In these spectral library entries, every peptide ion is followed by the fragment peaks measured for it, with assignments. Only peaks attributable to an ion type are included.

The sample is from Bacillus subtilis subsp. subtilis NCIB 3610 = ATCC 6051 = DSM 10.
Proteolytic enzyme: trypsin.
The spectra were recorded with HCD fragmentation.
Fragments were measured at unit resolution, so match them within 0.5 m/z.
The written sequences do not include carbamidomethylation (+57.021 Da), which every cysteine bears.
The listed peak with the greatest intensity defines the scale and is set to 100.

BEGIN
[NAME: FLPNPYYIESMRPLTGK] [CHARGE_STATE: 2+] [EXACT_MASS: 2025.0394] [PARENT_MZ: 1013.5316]
204.11 6 = y2,
233.19 48 = a2,
261.09 37 = b2,
305.26 8 = y3,
358.15 5 = b3,
444.24 9 = a4,
455.12 10 = b4-17,
472.14 14 = b4,
473.15 4 = b4 M+1,
515.26 15 = y5,
516.33 5 = y5 M+1,
671.27 7 = y6,
778.33 100 = y13^2,
802.44 7 = y7,
803.51 4 = y7 M+1,
835.32 14 = y14^2,
883.90 92 = y15^2,
889.41 21 = y8,
1018.50 30 = y9,
1131.53 24 = y10
END
Estimated confidence: 0.99

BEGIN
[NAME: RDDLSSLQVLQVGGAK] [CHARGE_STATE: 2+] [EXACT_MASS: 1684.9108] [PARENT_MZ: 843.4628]
218.14 31 = y2,
244.10 38 = a2,
272.18 23 = b2,
275.10 30 = y3,
332.20 91 = y4,
387.19 66 = b3,
431.26 100 = y5,
432.14 20 = y5 M+1,
559.24 32 = y6,
587.15 22 = b5,
672.29 31 = y7,
834.93 68 = p-18^2,
887.47 18 = a8,
899.43 18 = y9,
915.50 81 = b8,
1014.55 74 = b9,
1015.61 27 = b9 M+1,
1099.60 23 = y11,
1127.62 63 = b10
END
Estimated confidence: 0.99

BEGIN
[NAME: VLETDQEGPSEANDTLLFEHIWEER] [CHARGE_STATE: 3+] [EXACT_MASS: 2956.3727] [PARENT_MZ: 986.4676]
213.17 81 = b2,
217.13 10 = y3^2,
304.11 32 = y2,
314.11 11 = a3,
342.19 30 = b3,
425.15 9 = b4-18,
433.21 19 = y3,
443.12 8 = b4,
573.21 12 = y8^2,
619.18 62 = y4,
620.16 24 = y4 M+1,
629.72 12 = y9^2,
715.21 9 = y18^3 or y5-17,
732.30 29 = y5,
733.32 12 = y5 M+1,
797.37 8 = b7-18,
851.87 18 = y13^2,
869.38 39 = y6,
870.48 26 = y6 M+1,
886.94 13 = y14^2,
998.50 40 = y7,
1043.97 57 = y17^2,
1072.44 100 = y18^2,
1137.03 31 = y19^2,
1145.48 56 = y8
END
Estimated confidence: 0.99

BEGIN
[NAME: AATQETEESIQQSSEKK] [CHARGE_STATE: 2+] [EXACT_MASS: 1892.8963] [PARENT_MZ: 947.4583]
226.13 35 = b3-18,
244.06 34 = b3,
275.16 47 = y2,
354.17 53 = b4-18,
355.25 13 = b4-18 M+1,
372.23 19 = b4,
404.22 13 = y3,
473.19 13 = a5 or y4-18,
483.18 39 = b5-18,
491.20 42 = y4,
501.13 42 = b5,
502.06 13 = b5 M+1,
578.22 80 = y5,
602.19 18 = b6,
688.32 29 = y6-18 or y12-18^2,
697.33 14 = y12^2,
706.19 47 = y6,
713.24 23 = b7-18,
816.37 20 = y7-18,
825.85 20 = y14^2,
834.24 68 = y7,
835.29 17 = y7 M+1,
860.31 18 = b8,
876.54 59 = y15^2,
912.07 20 = y16^2,
929.30 36 = b9-18,
938.61 82 = p-18^2,
1034.54 100 = y9,
1042.37 15 = b10-18,
1146.49 12 = y10-17,
1163.53 87 = y10,
1164.42 20 = y10 M+1
END
Estimated confidence: 0.99